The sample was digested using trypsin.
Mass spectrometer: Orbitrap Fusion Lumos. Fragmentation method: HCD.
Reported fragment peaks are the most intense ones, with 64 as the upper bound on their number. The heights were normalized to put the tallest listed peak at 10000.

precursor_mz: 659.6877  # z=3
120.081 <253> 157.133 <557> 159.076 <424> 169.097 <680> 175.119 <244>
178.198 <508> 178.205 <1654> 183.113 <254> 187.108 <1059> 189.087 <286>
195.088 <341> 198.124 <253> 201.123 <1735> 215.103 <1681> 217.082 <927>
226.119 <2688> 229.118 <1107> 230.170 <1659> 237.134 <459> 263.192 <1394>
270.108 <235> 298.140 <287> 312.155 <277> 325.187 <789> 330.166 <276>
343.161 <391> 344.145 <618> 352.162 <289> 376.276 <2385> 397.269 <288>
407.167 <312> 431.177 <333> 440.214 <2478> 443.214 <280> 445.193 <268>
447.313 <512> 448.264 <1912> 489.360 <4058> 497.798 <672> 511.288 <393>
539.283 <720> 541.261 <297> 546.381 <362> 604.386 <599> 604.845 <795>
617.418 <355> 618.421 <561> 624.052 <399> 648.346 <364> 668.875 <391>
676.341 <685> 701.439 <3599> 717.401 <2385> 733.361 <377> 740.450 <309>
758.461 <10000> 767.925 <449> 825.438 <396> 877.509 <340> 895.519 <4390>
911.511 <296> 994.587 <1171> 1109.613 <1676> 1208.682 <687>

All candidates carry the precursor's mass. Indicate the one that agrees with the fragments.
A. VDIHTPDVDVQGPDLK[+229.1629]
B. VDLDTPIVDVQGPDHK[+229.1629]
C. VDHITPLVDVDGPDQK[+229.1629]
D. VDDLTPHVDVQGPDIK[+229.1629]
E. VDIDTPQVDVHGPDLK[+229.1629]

E. Matched ions (b and y): 7 for A, 7 for B, 3 for C, 10 for D and 18 for E.

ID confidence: 0.99
What each peak is: 187.108 a2, 189.087 int(DT-CO), 195.088 int(HG), 198.124 int(PQ-CO), 201.123 int(DI-CO), 215.103 b2, 217.082 int(DT), 226.119 int(PQ), 229.118 int(DI), 230.170 tag ion, 237.134 int(VH), 270.108 int(GPD), 312.155 int(IDT-H2O), 325.187 int(PQV), 330.166 int(IDT), 343.161 int(QVD), 344.145 int(DID), 352.162 int(DVH), 376.276 y1, 407.167 int(HGPD), 440.214 int(PQVD), 443.214 b4, 445.193 int(DIDT), 448.264 y6 2+, 489.360 y2, 497.798 y7 2+, 539.283 int(PQVDV), 604.386 y3, 604.845 y9 2+, 668.875 y10 2+, 676.341 int(PQVDVH), 701.439 y4, 717.401 y11 2+, 740.450 y5-H2O, 758.461 y5, 767.925 y12 2+, 825.438 y13 2+, 877.509 y6-H2O, 895.519 y6, 994.587 y7, 1109.613 y8, 1208.682 y9